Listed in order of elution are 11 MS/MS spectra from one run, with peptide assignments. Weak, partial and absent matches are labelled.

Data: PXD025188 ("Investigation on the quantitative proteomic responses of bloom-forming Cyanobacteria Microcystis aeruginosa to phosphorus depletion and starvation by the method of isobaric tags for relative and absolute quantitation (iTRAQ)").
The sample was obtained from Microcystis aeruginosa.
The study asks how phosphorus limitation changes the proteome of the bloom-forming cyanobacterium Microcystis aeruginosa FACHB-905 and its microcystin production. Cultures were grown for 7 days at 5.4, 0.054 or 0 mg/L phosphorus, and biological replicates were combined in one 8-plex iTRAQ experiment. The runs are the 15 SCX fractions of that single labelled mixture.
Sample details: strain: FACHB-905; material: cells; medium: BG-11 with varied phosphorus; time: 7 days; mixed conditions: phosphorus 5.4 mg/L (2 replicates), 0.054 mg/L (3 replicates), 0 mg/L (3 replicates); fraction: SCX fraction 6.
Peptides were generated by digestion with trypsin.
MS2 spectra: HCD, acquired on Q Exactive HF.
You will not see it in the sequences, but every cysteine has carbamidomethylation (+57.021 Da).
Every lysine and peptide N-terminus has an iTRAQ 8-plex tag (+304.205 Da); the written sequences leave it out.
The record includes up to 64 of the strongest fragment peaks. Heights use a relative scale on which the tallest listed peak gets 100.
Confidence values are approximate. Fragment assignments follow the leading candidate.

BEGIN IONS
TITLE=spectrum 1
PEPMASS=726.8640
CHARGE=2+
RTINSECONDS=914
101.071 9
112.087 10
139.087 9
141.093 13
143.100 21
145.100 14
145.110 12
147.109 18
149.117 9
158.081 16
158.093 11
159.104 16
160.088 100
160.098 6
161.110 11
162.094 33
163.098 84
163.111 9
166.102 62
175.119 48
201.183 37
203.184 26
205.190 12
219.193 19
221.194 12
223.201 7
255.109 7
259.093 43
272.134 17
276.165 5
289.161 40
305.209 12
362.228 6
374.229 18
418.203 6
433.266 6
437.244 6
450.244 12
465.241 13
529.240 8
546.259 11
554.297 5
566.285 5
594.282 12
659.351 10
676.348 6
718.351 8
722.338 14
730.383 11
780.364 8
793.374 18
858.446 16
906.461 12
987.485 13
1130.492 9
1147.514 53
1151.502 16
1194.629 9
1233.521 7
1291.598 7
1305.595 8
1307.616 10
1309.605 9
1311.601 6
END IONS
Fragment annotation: 101.071 = Imm-Q, 112.087 = Imm-R-17, 158.093 = y1-17, 175.119 = y1, 272.134 = y2-17, 289.161 = y2, 418.203 = y3, 437.244 = a1, 465.241 = b1, 529.240 = y4-17, 546.259 = y4, 566.285 = a2, 594.282 = b2, 659.351 = y5, 722.338 = b3, 730.383 = y6, 793.374 = b4, 858.446 = y7, 906.461 = b5, 987.485 = y8
Best match: CEQALQENR via the M+1 peak
Certainty: 99%
Competing matches: none found
Explained intensity: 26%
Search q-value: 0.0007
Species: Microcystis aeruginosa
Stretches of unproven order: none

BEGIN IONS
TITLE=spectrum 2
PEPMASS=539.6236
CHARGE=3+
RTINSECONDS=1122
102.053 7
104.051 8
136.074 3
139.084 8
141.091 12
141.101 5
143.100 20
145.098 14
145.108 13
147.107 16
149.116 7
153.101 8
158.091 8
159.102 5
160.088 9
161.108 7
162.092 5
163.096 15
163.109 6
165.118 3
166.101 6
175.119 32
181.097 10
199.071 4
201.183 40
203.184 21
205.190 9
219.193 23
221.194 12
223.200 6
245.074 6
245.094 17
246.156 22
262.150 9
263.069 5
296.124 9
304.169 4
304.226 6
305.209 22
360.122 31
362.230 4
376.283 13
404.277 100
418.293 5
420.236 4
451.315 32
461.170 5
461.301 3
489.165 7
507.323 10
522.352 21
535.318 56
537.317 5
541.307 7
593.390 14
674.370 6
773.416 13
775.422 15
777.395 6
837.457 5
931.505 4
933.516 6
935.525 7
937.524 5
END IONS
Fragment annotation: 102.053 = Imm-E, 104.051 = Imm-M, 305.209 = whole tag, 360.122 = int PM[+15.9949]D, 376.283 = a1, 404.277 = b1, 451.315 = y1, 489.165 = int PM[+15.9949]DE, 507.323 = a2, 522.352 = y2, 535.318 = b2, 593.390 = y3, 837.457 = y5
Best match: VMPM[+15.9949]DEAAK via the M+1 peak
Certainty: 99%
Competing matches: none found
Explained intensity: 39%
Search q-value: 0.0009
Species: Microcystis aeruginosa
Stretches of unproven order: P3-M4, D5-E6

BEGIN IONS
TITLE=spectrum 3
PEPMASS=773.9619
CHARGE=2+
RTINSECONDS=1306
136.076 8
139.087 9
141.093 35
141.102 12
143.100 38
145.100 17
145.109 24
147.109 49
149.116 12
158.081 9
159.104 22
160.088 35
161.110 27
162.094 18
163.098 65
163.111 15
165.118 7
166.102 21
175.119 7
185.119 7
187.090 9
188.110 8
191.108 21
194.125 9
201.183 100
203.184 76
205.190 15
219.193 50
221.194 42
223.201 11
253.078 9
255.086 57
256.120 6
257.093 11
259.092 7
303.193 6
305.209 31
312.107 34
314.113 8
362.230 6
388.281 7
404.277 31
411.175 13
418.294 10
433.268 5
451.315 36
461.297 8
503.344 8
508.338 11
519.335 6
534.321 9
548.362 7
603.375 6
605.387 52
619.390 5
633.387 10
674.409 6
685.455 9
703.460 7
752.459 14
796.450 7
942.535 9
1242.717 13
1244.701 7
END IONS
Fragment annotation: 136.076 = Imm-Y, 362.230 = b1, 451.315 = y1, 534.321 = b3, 633.387 = b4, 796.450 = b5
Best match: GTAVYLGEK via the M+1 peak
Certainty: 40%
Competing matches: none found

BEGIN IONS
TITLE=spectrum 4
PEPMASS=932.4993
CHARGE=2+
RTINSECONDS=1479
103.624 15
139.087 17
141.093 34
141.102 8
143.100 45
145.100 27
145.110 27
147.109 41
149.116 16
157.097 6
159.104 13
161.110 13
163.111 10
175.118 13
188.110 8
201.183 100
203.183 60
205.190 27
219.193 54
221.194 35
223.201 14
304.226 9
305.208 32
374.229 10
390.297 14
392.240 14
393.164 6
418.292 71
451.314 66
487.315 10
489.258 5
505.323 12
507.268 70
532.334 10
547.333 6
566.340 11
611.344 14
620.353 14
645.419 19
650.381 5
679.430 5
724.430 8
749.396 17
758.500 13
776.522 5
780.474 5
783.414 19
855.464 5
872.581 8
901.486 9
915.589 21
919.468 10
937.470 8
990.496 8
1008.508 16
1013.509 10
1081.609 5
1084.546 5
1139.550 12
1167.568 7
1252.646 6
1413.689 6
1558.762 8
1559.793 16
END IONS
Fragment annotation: 305.208 = whole tag, 392.240 = b1, 451.314 = y1, 489.258 = b2-18, 507.268 = b2, 611.344 = y2, 620.353 = b3, 724.430 = y3, 749.396 = b4, 855.464 = y4, 919.468 = b6-18, 937.470 = b6, 990.496 = b7-18, 1008.508 = b7, 1139.550 = b8, 1252.646 = b9
Best match: SDIESTAMLCK via the M+1 peak
Certainty: 99%
Competing matches: none found
Explained intensity: 25%
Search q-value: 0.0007
Species: Microcystis aeruginosa
Stretches of unproven order: S5-T6

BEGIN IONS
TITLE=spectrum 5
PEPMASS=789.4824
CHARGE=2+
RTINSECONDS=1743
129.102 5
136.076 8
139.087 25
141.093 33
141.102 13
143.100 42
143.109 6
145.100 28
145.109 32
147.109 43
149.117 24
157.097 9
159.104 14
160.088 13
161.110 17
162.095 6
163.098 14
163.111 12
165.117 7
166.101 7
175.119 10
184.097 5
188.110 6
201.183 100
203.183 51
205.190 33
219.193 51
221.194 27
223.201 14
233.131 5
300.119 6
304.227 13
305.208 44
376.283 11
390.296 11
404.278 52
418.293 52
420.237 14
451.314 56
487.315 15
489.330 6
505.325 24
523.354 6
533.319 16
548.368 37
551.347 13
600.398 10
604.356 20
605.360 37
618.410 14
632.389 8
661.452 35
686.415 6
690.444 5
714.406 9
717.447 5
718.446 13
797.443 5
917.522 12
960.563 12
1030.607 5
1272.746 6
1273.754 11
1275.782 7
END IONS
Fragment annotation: 136.076 = Imm-Y, 305.208 = whole tag, 376.283 = a1, 404.278 = b1, 451.314 = y1, 523.354 = a2, 551.347 = b2, 661.452 = y3, 686.415 = a3, 714.406 = b3, 797.443 = b4-18
Best match: VFYTTPLK via the M+1 peak
Certainty: 90%
Competing matches: none found
Explained intensity: 19%
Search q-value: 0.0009
Species: Microcystis aeruginosa
Stretches of unproven order: P6-L7

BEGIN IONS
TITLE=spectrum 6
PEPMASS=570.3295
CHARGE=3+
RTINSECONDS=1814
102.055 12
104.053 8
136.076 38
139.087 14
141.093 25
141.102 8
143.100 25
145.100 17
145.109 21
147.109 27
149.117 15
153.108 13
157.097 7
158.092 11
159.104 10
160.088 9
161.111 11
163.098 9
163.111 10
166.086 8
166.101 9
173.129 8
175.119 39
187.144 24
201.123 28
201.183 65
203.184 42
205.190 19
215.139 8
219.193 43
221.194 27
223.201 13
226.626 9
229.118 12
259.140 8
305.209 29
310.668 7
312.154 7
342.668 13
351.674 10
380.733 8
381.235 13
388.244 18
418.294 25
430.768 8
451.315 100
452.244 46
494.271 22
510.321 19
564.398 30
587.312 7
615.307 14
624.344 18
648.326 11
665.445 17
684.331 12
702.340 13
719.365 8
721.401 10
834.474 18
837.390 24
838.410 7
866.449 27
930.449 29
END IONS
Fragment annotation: 104.053 = Imm-M, 136.076 = Imm-Y, 305.209 = whole tag, 451.315 = y1, 452.244 = b1, 564.398 = y2, 587.312 = a2, 615.307 = b2, 665.445 = y3, 684.331 = b3-18, 702.340 = b3, 866.449 = b5-64, 930.449 = b5
Best match: M[+15.9949]YSIDITLK via the M+1 peak
Certainty: 99%
Competing matches: none found
Explained intensity: 30%
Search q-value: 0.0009
Species: Microcystis aeruginosa
Stretches of unproven order: I4-D5

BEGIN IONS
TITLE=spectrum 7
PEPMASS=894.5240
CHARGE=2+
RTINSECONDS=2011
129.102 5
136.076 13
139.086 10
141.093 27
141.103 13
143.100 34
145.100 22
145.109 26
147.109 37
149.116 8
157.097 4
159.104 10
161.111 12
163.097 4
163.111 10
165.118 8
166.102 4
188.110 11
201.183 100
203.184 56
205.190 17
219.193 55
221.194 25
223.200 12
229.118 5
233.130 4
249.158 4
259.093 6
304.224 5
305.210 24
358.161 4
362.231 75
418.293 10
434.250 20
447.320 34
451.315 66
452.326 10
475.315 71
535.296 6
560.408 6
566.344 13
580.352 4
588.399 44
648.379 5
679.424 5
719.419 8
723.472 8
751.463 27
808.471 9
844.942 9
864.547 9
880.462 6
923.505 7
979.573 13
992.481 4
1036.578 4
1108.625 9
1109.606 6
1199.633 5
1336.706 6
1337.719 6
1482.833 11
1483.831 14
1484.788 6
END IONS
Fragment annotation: 136.076 = Imm-Y, 305.210 = whole tag, 358.161 = int IDE, 362.231 = b1, 447.320 = a2, 451.315 = y1, 475.315 = b2, 560.408 = a3, 566.344 = y2, 588.399 = b3, 679.424 = y3, 723.472 = a4, 751.463 = b4, 808.471 = y4, 864.547 = b5, 923.505 = y5, 979.573 = b6, 1036.578 = y6, 1108.625 = b7, 1199.633 = y7, 1336.706 = b9, 1337.719 = b9 isotope
Best match: GIIYIDEIDK via the M+1 peak
Certainty: 99%
Competing matches: none found
Explained intensity: 41%
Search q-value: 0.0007
Species: Microcystis aeruginosa
Stretches of unproven order: none

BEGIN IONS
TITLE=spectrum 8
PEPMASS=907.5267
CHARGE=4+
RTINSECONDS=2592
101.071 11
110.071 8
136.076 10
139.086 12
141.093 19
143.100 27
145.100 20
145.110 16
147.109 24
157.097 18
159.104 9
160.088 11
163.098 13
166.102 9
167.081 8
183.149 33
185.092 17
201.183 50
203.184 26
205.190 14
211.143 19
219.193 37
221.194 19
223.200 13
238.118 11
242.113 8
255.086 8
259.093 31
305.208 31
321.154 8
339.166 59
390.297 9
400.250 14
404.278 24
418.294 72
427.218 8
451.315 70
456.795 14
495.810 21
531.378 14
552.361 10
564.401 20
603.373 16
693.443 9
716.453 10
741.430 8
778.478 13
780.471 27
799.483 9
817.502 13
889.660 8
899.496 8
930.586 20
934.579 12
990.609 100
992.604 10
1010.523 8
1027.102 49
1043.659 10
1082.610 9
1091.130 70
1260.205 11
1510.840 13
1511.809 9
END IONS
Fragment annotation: 101.071 = Imm-Q, 157.097 = int PS-28, 167.081 = int PS-18, 183.149 = int PL-28, 185.092 = int PS, 211.143 = int PL, 305.208 = whole tag, 390.297 = a1, 418.294 = b1, 427.218 = int PLSE, 451.315 = y1, 495.810 = y6^2, 564.401 = y2, 603.373 = b3, 693.443 = y3, 716.453 = b4, 778.478 = b11^2, 780.471 = y4, 799.483 = b5-18, 817.502 = b5, 899.496 = y22^3, 930.586 = b6, 990.609 = y6, 1027.102 = b16^2, 1043.659 = b7, 1082.610 = b17-17^2, 1091.130 = b17^2, 1260.205 = b21-18^2
Best match: LGQLTLIQIDRPLTADQPSATVPLSELK via the M+1 peak
Certainty: 98%
Competing matches: none found
Explained intensity: 54%
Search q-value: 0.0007
Species: Microcystis aeruginosa
Stretches of unproven order: G2-Q3, Q8-R11, P12-D16, P18-V22, P23-L24

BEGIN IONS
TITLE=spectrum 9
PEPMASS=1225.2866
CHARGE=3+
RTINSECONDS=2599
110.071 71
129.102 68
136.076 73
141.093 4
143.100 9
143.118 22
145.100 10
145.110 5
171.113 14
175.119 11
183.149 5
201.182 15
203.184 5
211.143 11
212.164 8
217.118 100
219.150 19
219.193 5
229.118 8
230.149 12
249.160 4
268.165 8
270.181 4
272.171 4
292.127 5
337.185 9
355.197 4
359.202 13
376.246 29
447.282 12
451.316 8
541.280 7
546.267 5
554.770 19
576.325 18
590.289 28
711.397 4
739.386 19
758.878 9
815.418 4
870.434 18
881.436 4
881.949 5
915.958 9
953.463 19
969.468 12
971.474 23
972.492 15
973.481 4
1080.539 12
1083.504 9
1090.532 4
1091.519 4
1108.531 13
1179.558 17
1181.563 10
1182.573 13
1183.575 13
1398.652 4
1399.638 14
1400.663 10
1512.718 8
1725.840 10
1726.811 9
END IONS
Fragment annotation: 110.071 = Imm-H, 136.076 = Imm-Y, 143.118 = int LG-28, 171.113 = int LG, 175.119 = y1, 183.149 = int PL-28, 211.143 = int PL, 268.165 = int PLG, 270.181 = int GVI, 272.171 = y2, 355.197 = int PLGS, 359.202 = y3, 376.246 = b1, 447.282 = b2, 554.770 = b7^2, 576.325 = b3, 590.289 = b8^2, 711.397 = a4, 739.386 = b4, 870.434 = b5, 915.958 = b15-17^2, 953.463 = b6-18, 969.468 = y8, 971.474 = b6, 1080.539 = b19^2, 1090.532 = b7-18, 1108.531 = b7, 1179.558 = b8, 1183.575 = y10, 1399.638 = y12, 1512.718 = y13, 1725.840 = y16
Best match: AAEYMTHAPLGSLNSVGGVITDVN[+0.9840]SFNYVSPR via the M+2 peak
Certainty: 35%
Competing matches: AAEYMTHAPLGSLNSVGGVITDVNSFNYVSPR via the M+3 peak, 35%; AAEYMTHAPLGSLN[+0.9840]SVGGVITDVNSFNYVSPR via the M+2 peak, 15%
Either deamidation, or the instrument picked a heavier isotope.
Species: Microcystis aeruginosa

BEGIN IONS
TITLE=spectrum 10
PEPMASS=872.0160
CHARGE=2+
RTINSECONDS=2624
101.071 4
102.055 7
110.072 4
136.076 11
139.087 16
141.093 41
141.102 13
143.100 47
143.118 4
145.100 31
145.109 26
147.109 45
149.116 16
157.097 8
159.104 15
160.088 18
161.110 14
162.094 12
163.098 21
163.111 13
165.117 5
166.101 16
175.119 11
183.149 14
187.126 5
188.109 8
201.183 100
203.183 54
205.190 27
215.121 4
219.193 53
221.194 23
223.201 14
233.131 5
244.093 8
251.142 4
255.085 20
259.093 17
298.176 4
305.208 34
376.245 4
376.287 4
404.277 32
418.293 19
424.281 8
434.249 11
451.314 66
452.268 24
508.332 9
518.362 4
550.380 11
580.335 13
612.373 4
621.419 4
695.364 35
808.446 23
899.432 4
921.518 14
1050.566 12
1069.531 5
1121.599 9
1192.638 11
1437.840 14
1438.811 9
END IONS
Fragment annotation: 101.071 = Imm-Q, 102.055 = Imm-E, 305.208 = whole tag, 424.281 = a1, 451.314 = y1, 550.380 = y2, 580.335 = b2, 621.419 = y3, 695.364 = b3, 808.446 = b4, 921.518 = b5, 1050.566 = b6, 1121.599 = b7, 1192.638 = b8
Best match: FQDLLEAAVK via the M+1 peak
Certainty: 99%
Competing matches: none found
Explained intensity: 22%
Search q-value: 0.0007
Species: Microcystis aeruginosa
Stretches of unproven order: F1-Q2

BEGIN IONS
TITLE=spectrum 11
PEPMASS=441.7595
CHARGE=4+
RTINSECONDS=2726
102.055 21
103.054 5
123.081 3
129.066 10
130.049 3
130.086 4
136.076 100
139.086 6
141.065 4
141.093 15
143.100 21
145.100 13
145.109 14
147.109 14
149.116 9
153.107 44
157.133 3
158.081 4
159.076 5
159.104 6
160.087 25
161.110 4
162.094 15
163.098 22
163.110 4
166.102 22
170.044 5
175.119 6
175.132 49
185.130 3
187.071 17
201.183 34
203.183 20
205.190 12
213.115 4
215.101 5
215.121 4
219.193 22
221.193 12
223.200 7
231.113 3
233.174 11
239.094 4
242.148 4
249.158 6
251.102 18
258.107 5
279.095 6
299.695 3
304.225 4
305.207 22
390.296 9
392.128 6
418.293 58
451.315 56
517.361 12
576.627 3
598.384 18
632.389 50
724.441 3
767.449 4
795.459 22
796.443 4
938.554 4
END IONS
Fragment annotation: 102.055 = Imm-E, 136.076 = Imm-Y, 242.148 = int LAG, 258.107 = int AGE, 299.695 = y2^2, 390.296 = a1, 418.293 = b1, 451.315 = y1, 517.361 = b2, 598.384 = y2, 632.389 = b3, 795.459 = b4
Best match: IVDYLAGEFK via the M+1 peak
Certainty: 99%
Competing matches: none found
Explained intensity: 38%
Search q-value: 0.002
Species: Microcystis aeruginosa
Stretches of unproven order: L5-E8